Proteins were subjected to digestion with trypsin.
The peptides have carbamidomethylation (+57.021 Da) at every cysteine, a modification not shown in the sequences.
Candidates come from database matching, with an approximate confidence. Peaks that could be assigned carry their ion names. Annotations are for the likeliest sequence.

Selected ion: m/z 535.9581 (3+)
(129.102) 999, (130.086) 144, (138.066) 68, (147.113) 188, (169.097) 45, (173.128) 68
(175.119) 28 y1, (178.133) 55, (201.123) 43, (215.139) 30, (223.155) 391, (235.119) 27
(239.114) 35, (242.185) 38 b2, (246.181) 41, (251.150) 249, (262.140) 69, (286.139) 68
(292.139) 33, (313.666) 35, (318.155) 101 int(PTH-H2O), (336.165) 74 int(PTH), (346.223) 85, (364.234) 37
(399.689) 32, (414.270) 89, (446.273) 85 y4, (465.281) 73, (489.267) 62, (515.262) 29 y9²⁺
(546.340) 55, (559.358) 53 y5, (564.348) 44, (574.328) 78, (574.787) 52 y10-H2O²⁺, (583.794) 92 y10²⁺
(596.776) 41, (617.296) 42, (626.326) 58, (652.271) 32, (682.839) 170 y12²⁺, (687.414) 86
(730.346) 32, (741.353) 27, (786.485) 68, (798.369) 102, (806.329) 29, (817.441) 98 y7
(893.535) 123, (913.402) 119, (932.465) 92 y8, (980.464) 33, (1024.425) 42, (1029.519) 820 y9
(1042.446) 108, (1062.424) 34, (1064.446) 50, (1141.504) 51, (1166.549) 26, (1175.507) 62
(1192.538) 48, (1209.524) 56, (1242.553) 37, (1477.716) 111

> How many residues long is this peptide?
A total of 14 residues.

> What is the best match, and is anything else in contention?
{"IKPTHPDEEIALSR": 0.99}

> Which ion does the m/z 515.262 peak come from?
mz=515.262; ion=y9²⁺; description=the last 9 residues (PDEEIALSR), charge 2+

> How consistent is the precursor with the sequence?
m/z (calc) = 535.9580; error = +0.2 ppm.

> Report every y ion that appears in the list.
y1, y4, y5, y7, y8, y9, y10 and y12.

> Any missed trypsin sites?
None present.